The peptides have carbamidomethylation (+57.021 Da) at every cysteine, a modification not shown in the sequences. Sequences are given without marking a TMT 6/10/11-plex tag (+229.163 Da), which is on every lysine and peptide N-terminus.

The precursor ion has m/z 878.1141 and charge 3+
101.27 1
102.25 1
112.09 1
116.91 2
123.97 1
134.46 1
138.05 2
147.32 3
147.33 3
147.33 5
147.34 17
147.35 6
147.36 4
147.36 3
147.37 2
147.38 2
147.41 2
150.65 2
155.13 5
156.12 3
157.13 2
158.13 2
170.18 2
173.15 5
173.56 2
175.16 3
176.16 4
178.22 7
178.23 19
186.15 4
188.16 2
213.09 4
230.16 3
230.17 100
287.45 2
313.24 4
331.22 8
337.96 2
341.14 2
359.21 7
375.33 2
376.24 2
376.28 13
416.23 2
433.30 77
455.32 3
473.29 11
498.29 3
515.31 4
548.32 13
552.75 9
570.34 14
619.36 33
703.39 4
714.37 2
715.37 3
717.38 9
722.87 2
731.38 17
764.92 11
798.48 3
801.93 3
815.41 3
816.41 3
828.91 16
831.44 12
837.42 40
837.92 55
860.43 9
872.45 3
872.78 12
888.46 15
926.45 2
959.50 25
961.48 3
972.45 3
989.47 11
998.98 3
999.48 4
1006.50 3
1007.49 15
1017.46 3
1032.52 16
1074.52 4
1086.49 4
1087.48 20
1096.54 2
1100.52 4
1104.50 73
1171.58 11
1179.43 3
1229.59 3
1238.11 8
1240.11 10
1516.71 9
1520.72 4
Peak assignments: 112.09: imm. R-NH3, 213.09: int PD, 230.17: tag ion, 331.22: a1, 341.14: int PDAG, 359.21: b1, 376.28: y1, 416.23: y6++, 433.30: y2, 455.32: int KP, 473.29: int DK, 498.29: b2-NH3, 515.31: b2, 548.32: y3, 552.75: b7++, 570.34: int DKP, 619.36: y4, 703.39: a4, 714.37: b4-NH3, 722.87: b8-NH3++, 731.38: b4, 764.92: y11++, 828.91: b10-NH3++, 831.44: y6, 837.42: b10++, 837.92: b10++ 13C, 860.43: b5, 888.46: y7, 959.50: y8, 961.48: a6, 972.45: b6-NH3, 989.47: b6, 998.98: b14-NH3++, 999.48: b14-NH3++ 13C, 1007.49: b14++, 1074.52: y9, 1086.49: b7-H2O, 1087.48: b7-NH3, 1100.52: b16++, 1104.50: b7, 1171.58: y10
Peptide: ERSEEEDKPDAGPDADGK
Confidence: very high
Modified residues: only the fixed ones; Chemical formula: C101[13C]12H181N26[15N]3O42; Monoisotopic mass: 2631.3233 Da; Matched intensity: 74%; Bonds covered: 15 of 17; Source protein: A-kinase anchor protein 12 (Akap12, Q5QD51); Species: Rattus norvegicus; Order taken from the database: S3-E4, P13-D14

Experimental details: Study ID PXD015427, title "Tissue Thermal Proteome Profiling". Species: Rattus norvegicus. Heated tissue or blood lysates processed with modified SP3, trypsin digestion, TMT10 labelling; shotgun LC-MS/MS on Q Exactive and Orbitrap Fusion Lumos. The proteins had been digested by trypsin. MS2 fragmentation method: HCD.